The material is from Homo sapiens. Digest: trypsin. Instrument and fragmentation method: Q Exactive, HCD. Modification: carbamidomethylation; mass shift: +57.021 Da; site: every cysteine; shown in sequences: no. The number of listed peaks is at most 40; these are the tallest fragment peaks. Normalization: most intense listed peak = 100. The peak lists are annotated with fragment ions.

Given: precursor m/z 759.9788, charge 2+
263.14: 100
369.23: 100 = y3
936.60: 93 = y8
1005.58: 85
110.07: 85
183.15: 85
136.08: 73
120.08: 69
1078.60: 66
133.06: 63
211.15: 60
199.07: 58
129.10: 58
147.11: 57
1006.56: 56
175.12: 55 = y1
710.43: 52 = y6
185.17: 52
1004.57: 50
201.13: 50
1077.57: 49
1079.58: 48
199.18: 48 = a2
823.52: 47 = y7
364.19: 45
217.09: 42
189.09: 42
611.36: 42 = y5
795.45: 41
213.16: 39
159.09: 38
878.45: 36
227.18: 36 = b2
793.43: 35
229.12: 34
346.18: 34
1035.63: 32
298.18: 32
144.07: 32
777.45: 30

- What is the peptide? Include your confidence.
  LLEQVLLVLEPPR - very high, 99%

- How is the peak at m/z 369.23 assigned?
  The ion y3 gives the peak at m/z 369.23; it corresponds to the last 3 residues (PPR), charge 1+.